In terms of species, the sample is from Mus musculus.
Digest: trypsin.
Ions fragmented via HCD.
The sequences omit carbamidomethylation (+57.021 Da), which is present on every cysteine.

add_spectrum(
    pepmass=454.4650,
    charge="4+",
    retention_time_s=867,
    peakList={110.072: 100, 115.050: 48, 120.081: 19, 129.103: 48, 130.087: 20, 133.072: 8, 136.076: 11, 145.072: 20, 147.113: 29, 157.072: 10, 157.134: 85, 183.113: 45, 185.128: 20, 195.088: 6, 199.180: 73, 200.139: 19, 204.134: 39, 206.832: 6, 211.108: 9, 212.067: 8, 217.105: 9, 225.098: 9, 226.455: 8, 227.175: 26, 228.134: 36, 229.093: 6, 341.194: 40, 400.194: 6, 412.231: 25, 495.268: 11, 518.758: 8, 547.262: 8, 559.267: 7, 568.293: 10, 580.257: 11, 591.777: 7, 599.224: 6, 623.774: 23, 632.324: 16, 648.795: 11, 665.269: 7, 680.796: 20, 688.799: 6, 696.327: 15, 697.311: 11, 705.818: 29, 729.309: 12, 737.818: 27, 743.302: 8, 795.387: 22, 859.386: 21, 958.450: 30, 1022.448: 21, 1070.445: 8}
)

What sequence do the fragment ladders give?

Precursor m/z = 454.4650, charge = 4+, neutral mass = 1813.831 Da.

With water plus a proton (19.018) as the starting point, the y ladder from the C-terminus reads:
y1 147.113: +128.095 = K
y2 204.134: +57.021 = G
y3 341.194: +137.060 = H
y4 412.231: +71.037 = A
y5 559.267: +147.036 = M(+15.99)
y6 696.327: +137.060 = H
y7 859.386: +163.059 = Y
y8 1022.448: +163.062 = Y
Subtracting the last y ion from MH+: 792.39 = a gap, left open

b ladder as read from the N-terminus, with a proton (1.007) as the base:
b(n) 115.050: +114.043 = a mass that would fit N, or G + G
b(n) 228.134: +113.084 = L/I

Across the two ladders, b 228.134 to the complement of y 1022.448: 565.26 = a gap, left open

These singly charged ions give only part of the sequence: <gap 114.043>L<gap 565.26>YYHM(ox)AHGK. Read L as L or I.

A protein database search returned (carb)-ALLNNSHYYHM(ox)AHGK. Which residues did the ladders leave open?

- (carb)-A: calculated 114.043, observed 114.043
- LNNSH: calculated 565.261, observed 565.26
Peptide mass: 1813.832 Da (calculated).

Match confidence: probable, 85%
Fragment assignments: 147.113 y1 | 204.134 y2 | 341.194 y3 | 412.231 y4 | 559.267 y5 | 696.327 y6 | 859.386 y7 | 1022.448 y8 | 580.257 y9++ | 623.774 y10++ | 680.796 y11++ | 115.050 b1 | 228.134 b2 | 129.103 y1-H2O | 130.087 y1-NH3 | 495.268 y5-CH4SO | 632.324 y6-CH4SO | 795.387 y7-CH4SO | 958.450 y8-CH4SO | 591.777 y10-CH4SO++ | 648.795 y11-CH4SO++ | 729.309 b12-NH3++ | 200.139 a2 | 195.088 int. HG | 199.180 int. LL-CO | 225.098 int. SH | 227.175 int. LL | 229.093 int. NN | 110.072 imm(H) | 136.076 imm(Y)